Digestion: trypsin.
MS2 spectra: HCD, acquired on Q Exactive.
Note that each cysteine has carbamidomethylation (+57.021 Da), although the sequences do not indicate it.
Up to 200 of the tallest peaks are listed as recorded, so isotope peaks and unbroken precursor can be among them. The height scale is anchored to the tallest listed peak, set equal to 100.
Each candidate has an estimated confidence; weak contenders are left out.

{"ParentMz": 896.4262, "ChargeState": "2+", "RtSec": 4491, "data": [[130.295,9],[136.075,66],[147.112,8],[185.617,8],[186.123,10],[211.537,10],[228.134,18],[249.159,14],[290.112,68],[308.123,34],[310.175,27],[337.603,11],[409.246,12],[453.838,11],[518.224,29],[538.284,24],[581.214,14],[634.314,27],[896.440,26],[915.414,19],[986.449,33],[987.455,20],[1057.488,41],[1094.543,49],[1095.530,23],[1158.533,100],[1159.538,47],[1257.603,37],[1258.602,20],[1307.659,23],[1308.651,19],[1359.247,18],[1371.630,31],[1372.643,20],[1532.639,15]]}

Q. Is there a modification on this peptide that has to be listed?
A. Yes, modified as follows: oxidation on M11.

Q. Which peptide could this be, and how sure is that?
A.
  GSYLNVTAATM[Oxidation]EEVYK (0.99)

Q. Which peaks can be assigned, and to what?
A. Imm-Y (136.075) | y1 (147.112) | internal LN (228.134) | b3-H2O (290.112) | b3 (308.123) | y2 (310.175) | y3 (409.246) | b5-NH3 (518.224) | y4 (538.284) | b6 (634.314) | y7 (915.414) | y8 (986.449) | y8 13C (987.455) | y9 (1057.488) | y10 (1158.533) | y10 13C (1159.538) | y11 (1257.603) | y11 13C (1258.602) | y12 (1371.630) | y12 13C (1372.643)

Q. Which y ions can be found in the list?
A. y1, y2, y3, y4, y7, y8, y9, y10, y11 and y12.